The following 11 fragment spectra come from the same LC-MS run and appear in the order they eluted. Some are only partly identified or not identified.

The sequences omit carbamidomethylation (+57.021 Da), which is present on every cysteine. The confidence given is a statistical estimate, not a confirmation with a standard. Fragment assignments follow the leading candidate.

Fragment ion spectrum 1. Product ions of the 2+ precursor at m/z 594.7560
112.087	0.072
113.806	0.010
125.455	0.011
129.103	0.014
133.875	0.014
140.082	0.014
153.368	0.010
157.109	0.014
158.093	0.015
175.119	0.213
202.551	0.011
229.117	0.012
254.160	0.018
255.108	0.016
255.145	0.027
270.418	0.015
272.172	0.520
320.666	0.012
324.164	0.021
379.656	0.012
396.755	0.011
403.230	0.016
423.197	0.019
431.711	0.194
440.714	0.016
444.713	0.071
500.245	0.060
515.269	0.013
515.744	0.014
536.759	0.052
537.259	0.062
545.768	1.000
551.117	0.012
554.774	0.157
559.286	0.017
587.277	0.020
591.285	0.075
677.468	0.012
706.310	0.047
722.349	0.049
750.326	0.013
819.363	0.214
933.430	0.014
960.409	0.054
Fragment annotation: p-H3PO4++ (545.77) | y2 (272.17) | b7-H3PO4 (819.36) | y1 (175.12) | y7-H3PO4++ (431.71) | y5-H3PO4 (591.29) | immonium R-NH3 (112.09) | b4 (500.25) | y6-H3PO4 (706.31) | y2-NH3 (255.15) | b5 (587.28) | y2-H2O (254.16) | a5 (559.29) | y1-NH3 (158.09) | y1-H2O (157.11) | b2 (229.12)
Call: IDRDSYS[+79.9663]PR (0.99)
Calculated mass: 1187.4972 Da
Precursor mass error: +0.2 ppm
Matched intensity: 77%
Backbone bonds with an ion: 5 of 8
Protein match: Protein SCAF11 (SCAF11, Q99590)
Residues: 957-965

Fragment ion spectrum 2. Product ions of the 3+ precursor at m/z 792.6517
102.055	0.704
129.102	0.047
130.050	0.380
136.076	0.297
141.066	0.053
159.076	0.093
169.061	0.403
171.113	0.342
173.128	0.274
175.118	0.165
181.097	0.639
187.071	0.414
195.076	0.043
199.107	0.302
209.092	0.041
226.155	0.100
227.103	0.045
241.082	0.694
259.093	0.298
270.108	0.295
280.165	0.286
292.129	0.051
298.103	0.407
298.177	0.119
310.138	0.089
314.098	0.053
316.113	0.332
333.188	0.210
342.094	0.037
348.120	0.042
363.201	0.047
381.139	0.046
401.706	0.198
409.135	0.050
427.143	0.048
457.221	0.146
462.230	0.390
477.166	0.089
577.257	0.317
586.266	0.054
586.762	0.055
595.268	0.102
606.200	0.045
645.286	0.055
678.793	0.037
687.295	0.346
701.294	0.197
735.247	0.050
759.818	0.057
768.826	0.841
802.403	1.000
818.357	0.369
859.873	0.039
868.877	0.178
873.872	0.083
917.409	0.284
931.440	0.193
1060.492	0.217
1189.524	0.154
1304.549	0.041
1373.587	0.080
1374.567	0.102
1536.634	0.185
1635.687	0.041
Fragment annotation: y7 (802.40) | y13-H3PO4++ (768.83) | a1 (102.06) | internal-EE-H2O (241.08) | internal-PT-H2O (181.10) | b2 (187.07) | b3-H2O (298.10) | b2-H2O (169.06) | y4 (462.23) | y14-H3PO4++ (818.36) | y12-H3PO4++ (687.30) | internal-PT-CO (171.11) | b3 (316.11) | y5 (577.26) | internal-PT (199.11) | internal-EE (259.09) | immonium Y (136.08) | internal-PTV-H2O (280.17) | y16-H3PO4++ (917.41) | y9 (1060.49) | y3 (333.19) | y7++ (401.71) | y8 (931.44) | y13-H3PO4 (1536.63) | y15-H3PO4++ (868.88) | y1 (175.12) | y10 (1189.52) | y8-H2O++ (457.22) | internal-PTV (298.18) | y10++ (595.27) | internal-PK (226.16) | a2 (159.08) | y12-H3PO4 (1373.59) | y10-NH3++ (586.76) | y10-H2O++ (586.27) | b4-H2O (427.14) | internal-EP (227.10) | internal-EP-H2O (209.09) | y11 (1304.55)
Call: EGEEPTVYS[+79.9663]DEEEPKDESAR (0.99)
Calculated mass: 2374.9326 Da
Precursor mass error: +0.3 ppm
Matched intensity: 83%
Backbone bonds with an ion: 11 of 19
Protein match: Membrane-associated progesterone receptor component 1 (PGRMC1, O00264)
Residues: 173-192

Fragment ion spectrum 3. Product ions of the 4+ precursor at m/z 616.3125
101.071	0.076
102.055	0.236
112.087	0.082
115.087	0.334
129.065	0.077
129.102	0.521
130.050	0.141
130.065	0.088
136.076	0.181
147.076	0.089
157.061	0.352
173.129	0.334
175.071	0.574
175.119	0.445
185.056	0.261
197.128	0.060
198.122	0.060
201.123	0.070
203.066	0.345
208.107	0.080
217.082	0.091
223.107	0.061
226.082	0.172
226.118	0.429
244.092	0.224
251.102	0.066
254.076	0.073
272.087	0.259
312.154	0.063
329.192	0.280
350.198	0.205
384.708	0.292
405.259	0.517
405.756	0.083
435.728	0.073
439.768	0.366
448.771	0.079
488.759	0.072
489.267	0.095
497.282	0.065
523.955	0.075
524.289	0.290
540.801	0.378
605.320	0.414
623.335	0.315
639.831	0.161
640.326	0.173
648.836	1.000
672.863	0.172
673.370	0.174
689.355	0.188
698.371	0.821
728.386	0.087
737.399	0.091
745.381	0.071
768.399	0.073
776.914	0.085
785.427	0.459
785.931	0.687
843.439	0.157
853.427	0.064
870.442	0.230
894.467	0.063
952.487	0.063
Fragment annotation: y12-H3PO4++ (648.84) | y13-H3PO4++ (698.37) | y7++ (405.26) | y1 (175.12) | y11-H3PO4++ (605.32) | y10-H3PO4++ (540.80) | y8-H3PO4++ (439.77) | a2 (115.09) | y3 (329.19) | immonium E (102.06) | b8 (870.44) | b6++ (350.20) | immonium R-NH3 (112.09) | b8++ (435.73) | y8++ (488.76) | y9-H3PO4++ (497.28) | b8-NH3 (853.43) | b9-NH3 (952.49)
Call: AALKEWNGVVSESDS[+79.9663]PVKRPGR (0.99)
Calculated mass: 2461.2115 Da
Precursor mass error: +3.8 ppm
Matched intensity: 40%
Backbone bonds with an ion: 6 of 21
Protein match: DNA ligase 1 (LIG1, P18858)
Residues: 37-58

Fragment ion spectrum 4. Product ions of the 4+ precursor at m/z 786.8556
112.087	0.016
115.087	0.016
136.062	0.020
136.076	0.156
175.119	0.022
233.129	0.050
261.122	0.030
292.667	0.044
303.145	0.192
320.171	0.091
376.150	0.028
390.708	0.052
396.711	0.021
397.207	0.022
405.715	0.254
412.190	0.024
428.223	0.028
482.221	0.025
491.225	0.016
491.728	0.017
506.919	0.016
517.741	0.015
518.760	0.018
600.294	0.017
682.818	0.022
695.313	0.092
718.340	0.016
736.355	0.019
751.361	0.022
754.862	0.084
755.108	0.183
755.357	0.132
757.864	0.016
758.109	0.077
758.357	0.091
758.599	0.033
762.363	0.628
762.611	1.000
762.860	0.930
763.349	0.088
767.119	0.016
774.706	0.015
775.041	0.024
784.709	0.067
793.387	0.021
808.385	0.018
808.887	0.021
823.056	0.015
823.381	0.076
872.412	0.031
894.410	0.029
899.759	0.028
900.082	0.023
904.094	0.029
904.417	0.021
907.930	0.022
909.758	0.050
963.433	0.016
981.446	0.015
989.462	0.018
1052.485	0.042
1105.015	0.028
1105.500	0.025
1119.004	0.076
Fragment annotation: p-H3PO4++++ 13C (762.61) | p-H3PO4++++ 13C2 (762.86) | p-H3PO4++++ (762.36) | y7-H3PO4++ (405.72) | b2-NH3 (303.15) | immonium Y (136.08) | b5 (695.31) | b2 (320.17) | b19++ (1119.00) | b7 (823.38) | y5-H3PO4++ (292.67) | b10 (1052.49) | b8 (894.41) | y4-H3PO4 (428.22) | internal-PYD (376.15) | b9-H2O++ (482.22) | b7++ (412.19) | y1 (175.12) | y9-H3PO4++ (518.76) | y10-H3PO4++ (600.29) | b9++ 13C (491.73) | immonium R-NH3 (112.09) | b9++ (491.23) | b9-H2O (963.43) | b9 (981.45) | b10-H2O++ (517.74)
Call: YRPYDGAASAYAQNYRYPEPERPS[+79.9663]SR (0.45); YRPYDGAASAYAQNYRYPEPERPSS[+79.9663]R (0.45)
Protein match: Protein transport protein Sec16A (SEC16A, O15027)
Residues: 1199-1224

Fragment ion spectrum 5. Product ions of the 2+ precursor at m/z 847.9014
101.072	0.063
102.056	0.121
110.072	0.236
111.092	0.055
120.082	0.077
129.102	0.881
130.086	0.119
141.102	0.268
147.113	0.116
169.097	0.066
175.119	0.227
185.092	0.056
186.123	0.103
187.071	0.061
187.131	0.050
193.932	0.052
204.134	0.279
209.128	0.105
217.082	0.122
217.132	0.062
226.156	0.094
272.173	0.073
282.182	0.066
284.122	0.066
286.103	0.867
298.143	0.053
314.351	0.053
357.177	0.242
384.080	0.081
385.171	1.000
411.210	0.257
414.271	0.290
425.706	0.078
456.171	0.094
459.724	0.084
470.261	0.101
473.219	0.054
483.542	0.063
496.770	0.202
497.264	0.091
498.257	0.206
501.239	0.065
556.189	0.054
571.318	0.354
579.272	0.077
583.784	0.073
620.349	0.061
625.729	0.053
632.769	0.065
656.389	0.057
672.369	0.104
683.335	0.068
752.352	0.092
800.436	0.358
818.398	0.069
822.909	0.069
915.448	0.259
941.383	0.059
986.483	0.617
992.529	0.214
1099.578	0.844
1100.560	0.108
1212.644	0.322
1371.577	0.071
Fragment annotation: b4-H3PO4 (385.17) | b3-H3PO4 (286.10) | y10 (1099.58) | y9 (986.48) | y7 (800.44) | y5 (571.32) | y11 (1212.64) | y8 (915.45) | y1 (175.12) | b5-H3PO4 (498.26) | b2 (217.08) | y6 (672.37) | b3 (384.08) | immonium Q (101.07) | internal-AD (187.07)
Call: TDS[+79.9663]VIIADQTPTPTR (0.98)
Calculated mass: 1693.7924 Da
Precursor mass error: -2.4 ppm
Matched intensity: 48%
Backbone bonds with an ion: 10 of 14
Protein match: Cyclic AMP-dependent transcription factor ATF-7 (ATF7, P17544)
Residues: 42-56

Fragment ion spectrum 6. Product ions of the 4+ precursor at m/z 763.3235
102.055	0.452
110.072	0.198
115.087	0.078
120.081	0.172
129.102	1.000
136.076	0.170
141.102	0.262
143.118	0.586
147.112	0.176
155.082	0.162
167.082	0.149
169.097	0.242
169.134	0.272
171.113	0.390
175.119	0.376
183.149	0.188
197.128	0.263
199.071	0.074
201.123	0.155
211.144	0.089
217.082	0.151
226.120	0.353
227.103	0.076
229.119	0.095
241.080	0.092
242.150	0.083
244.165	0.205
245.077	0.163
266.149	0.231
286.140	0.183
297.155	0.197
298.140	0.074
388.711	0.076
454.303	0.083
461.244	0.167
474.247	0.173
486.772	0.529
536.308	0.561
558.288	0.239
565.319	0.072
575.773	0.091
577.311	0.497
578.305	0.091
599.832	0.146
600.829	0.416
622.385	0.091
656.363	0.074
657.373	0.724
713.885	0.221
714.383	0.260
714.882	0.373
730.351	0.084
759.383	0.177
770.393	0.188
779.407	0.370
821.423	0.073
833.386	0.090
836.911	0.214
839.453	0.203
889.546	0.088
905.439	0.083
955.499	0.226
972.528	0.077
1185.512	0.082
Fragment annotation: y11++ (657.37) | a2 (143.12) | y9++ (536.31) | y8++ (486.77) | immonium E (102.06) | y10++ (600.83) | b2 (171.11) | y1 (175.12) | y12++ (714.88) | y13++ (779.41) | internal-VP-CO (169.13) | internal-VP (197.13) | y14+++ (558.29) | y8-NH3 (955.50) | y14++ (836.91) | y13-H2O++ (770.39) | b3 (286.14) | y6-NH3 (759.38) | immonium F (120.08) | internal-ED (245.08) | internal-DL-CO (201.12) | internal-ED-CO (217.08) | internal-DL (229.12) | y8 (972.53) | y6++ (388.71)
Call: VADAKGDS[+79.9663]ES[+79.9663]EEDEDLEVPVPSRFNR (0.90)
Calculated mass: 3049.2591 Da
Precursor mass error: +1.9 ppm
Matched intensity: 52%
Backbone bonds with an ion: 11 of 25
Protein match: cAMP-dependent protein kinase type II-alpha regulatory subunit (PRKAR2A, P13861)
Residues: 71-96

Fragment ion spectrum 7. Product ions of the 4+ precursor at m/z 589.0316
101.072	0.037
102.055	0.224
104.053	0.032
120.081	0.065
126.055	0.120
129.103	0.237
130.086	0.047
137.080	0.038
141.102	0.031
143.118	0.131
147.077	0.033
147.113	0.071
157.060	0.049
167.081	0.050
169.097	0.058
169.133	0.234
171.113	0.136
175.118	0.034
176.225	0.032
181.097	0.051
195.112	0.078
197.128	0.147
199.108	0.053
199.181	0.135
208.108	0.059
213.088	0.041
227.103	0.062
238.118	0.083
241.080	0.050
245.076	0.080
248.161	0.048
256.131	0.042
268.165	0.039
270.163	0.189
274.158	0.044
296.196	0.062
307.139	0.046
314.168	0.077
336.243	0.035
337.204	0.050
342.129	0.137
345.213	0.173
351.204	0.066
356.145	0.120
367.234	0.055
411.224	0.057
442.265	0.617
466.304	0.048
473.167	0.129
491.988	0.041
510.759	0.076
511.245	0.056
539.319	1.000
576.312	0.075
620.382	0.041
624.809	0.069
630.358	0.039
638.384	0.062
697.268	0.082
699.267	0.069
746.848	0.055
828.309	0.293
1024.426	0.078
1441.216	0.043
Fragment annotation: y5 (539.32) | y4 (442.27) | b7 (828.31) | y1-H2O (129.10) | internal-PV-CO (169.13) | immonium E (102.06) | y5++ (270.16) | y3 (345.21) | internal-PV (197.13) | internal-PDE (342.13) | internal-VA (171.11) | internal-VA-CO (143.12) | b4 (473.17) | internal-EPE (356.15) | internal-PDEPEE (697.27) | internal-DE (245.08) | b9 (1024.43) | internal-PP (195.11) | y1 (147.11) | b6 (699.27) | y6 (638.38) | internal-PVV (296.20) | internal-EP (227.10) | internal-PA (169.10) | internal-PVVA (367.23) | internal-PT (199.11) | internal-PT-H2O (181.10) | y2 (248.16) | internal-PVVAV (466.30) | y1-NH3 (130.09) | y6-H2O (620.38) | internal-PD (213.09) | internal-PAV (268.17) | immonium M (104.05) | internal-PA-CO (141.10)
Call: MPDEPEEPVVAVSS[+79.9663]PAVPPPTK (0.55); MPDEPEEPVVAVS[+79.9663]SPAVPPPTK (0.35)
Protein match: Bromodomain-containing protein 4 (BRD4, O60885)
Residues: 457-478

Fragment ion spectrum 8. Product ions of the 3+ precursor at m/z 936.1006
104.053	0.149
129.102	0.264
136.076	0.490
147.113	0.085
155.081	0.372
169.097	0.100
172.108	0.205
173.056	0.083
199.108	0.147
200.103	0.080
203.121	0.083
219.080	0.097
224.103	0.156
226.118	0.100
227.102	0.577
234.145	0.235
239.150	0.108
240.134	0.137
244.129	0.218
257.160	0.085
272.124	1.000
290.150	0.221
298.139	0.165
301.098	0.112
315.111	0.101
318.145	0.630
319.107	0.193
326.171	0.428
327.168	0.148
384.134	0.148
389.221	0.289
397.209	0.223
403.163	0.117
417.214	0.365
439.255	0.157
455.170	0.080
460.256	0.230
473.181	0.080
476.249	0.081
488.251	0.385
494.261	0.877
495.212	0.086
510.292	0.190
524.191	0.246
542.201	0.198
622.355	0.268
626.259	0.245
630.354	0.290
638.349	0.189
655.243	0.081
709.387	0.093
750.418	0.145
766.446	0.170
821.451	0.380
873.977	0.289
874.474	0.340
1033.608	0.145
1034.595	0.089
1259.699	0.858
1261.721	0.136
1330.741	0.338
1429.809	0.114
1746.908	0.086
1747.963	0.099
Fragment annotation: b3 (272.12) | y4 (494.26) | y11 (1259.70) | internal-PGY (318.15) | internal-PE (227.10) | immonium Y (136.08) | internal-PEV (326.17) | internal-PGYVA (488.25) | y7 (821.45) | internal-PG (155.08) | internal-PGYV (417.21) | y16++ 13C (874.47) | y12 (1330.74) | y11++ (630.35) | internal-KPY (389.22) | y16++ (873.98) | y5 (622.36) | y1-H2O (129.10) | y2 (234.15) | y3 (397.21) | a3 (244.13) | internal-AQ-CO (172.11) | internal-PEVLA (510.29) | internal-PEVLAQ (638.35) | internal-APE (298.14) | internal-PEVL (439.26) | immonium M (104.05) | y3++ (199.11) | y6 (750.42) | y9 (1033.61) | b4 (403.16) | y13 (1429.81) | internal-AP (169.10) | internal-MS (219.08) | internal-QK (257.16) | y1 (147.11) | b2 (173.06) | y4-H2O (476.25) | internal-AQ (200.10)
Call: GDVMSTACGT[+79.9663]PGYVAPEVLAQKPYSK (0.55); GDVMST[+79.9663]ACGTPGYVAPEVLAQKPYSK (0.20); GDVMS[+79.9663]TACGTPGYVAPEVLAQKPYSK (0.20)
Protein match: Calcium/calmodulin-dependent protein kinase type 1D (CAMK1D, Q8IU85)
Residues: 175-200

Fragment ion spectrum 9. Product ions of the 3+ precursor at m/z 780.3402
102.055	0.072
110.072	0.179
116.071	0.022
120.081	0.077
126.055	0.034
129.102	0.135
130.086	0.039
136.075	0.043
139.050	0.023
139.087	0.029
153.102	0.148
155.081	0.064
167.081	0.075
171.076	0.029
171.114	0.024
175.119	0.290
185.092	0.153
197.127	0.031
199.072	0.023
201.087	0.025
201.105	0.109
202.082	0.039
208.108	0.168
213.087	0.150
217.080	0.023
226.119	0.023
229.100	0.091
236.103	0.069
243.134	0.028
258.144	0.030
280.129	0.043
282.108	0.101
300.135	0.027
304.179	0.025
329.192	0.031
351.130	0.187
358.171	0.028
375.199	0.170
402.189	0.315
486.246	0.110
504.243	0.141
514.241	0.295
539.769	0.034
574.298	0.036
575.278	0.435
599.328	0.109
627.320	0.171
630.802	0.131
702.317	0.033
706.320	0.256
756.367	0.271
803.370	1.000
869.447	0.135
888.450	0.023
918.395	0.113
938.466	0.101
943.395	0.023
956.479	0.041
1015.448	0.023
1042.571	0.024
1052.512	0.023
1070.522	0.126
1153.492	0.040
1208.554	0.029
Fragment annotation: y7 (803.37) | y5 (575.28) | y7++ (402.19) | b5 (514.24) | y1 (175.12) | b7 (756.37) | y6 (706.32) | immonium H (110.07) | b6 (627.32) | y3 (375.20) | internal-PD-CO (185.09) | internal-PD (213.09) | y4 (504.24) | b8 (869.45) | b10 (1070.52) | y8 (918.40) | a5 (486.25) | a6 (599.33) | internal-PM-CO (201.11) | b9-H2O (938.47) | internal-PM (229.10) | immonium E (102.06) | a2 (155.08) | b3 (280.13) | b9 (956.48) | internal-SN (202.08) | internal-PPHIE (574.30) | internal-IE (243.13) | y3-NH3 (358.17) | internal-PMA (300.14) | internal-AE (201.09) | b10-H2O (1052.51) | y9 (1015.45)
Call: [-17.0265]-QAPPHIELSNSS[+79.9663]PDPMAEAER (0.85); [-17.0265]-QAPPHIELSNS[+79.9663]SPDPMAEAER (0.10)
Calculated mass: 2337.9937 Da
Precursor mass error: +2.2 ppm
Matched intensity: 75%
Backbone bonds with an ion: 15 of 20
Protein match: PALM2-AKAP2 fusion protein (PALM2AKAP2, Q9Y2D5)
Residues: 341-361

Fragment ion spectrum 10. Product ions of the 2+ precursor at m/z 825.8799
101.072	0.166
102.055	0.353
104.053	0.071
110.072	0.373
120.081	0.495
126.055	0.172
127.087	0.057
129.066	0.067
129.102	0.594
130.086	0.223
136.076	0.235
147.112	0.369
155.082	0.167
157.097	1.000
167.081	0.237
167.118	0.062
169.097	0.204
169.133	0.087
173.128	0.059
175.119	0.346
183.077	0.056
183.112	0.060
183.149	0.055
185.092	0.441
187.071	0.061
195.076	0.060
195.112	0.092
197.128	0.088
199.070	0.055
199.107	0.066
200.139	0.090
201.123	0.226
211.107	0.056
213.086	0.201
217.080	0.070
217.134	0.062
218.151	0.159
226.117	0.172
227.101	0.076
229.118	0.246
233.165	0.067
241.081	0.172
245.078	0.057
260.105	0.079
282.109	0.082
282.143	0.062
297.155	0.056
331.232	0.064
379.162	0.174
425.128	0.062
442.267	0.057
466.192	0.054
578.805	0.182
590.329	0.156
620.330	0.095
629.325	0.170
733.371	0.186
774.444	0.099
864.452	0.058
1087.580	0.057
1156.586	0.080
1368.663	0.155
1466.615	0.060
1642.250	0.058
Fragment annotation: a2 (157.10) | y1-H2O (129.10) | b2 (185.09) | y1 (147.11) | b2-H2O (167.08) | y2-NH3 (201.12) | y1-NH3 (130.09) | internal-PD (213.09) | y14-H3PO4++ (733.37) | y11-H3PO4++ (578.81) | b4-H2O (379.16) | immonium Q (101.07) | y2 (218.15) | y5 (590.33) | y13-H3PO4 (1368.66) | y7 (774.44) | internal-PP (195.11) | y2-H2O (200.14) | y11-H3PO4 (1156.59) | internal-MQ (260.11) | immonium M (104.05) | internal-TD (217.08) | internal-PT (199.11) | y3 (331.23) | b3 (282.14) | internal-PP-CO (167.12) | internal-DA (187.07) | y4-NH3 (442.27) | y10 (1087.58) | internal-TD-H2O (199.07) | b5-H3PO4 (466.19)
Call: SPPDS[+79.9663]PTDALMQLAK (0.99)
Calculated mass: 1649.7372 Da
Precursor mass error: +4.9 ppm
Matched intensity: 55%
Backbone bonds with an ion: 8 of 14
Protein match: Isoform 2 of Talin-1 (TLN1, Q9Y490-2)
Residues: 676-690

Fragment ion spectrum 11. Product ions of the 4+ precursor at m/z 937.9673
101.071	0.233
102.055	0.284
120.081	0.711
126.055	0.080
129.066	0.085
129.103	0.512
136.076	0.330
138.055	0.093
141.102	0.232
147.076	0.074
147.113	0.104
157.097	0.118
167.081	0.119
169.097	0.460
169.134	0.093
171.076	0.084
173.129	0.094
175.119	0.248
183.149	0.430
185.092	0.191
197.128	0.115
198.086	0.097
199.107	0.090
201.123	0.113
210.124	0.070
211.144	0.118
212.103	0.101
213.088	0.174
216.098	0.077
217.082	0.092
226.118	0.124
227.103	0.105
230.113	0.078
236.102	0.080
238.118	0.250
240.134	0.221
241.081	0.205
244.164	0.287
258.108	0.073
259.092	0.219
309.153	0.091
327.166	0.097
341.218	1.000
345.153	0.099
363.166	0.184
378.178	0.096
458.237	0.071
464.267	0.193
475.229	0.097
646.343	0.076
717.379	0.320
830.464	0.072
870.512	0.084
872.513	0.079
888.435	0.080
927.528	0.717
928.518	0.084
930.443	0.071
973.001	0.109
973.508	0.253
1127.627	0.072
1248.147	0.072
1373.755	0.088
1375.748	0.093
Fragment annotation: no ion series assigned
Call: no peptide assigned

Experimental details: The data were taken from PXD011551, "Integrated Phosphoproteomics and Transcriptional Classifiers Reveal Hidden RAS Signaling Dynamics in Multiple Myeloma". Sampled organism(s): Homo sapiens. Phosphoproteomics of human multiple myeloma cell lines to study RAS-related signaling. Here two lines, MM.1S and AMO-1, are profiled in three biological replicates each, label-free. Recorded for this sample: health: multiple myeloma; strain: MM.1S; extract: phosphopeptide enrichment (Fe3+-IMAC). Proteolytic enzyme: trypsin. Tandem mass spectra were obtained on Q Exactive Plus by means of HCD fragmentation.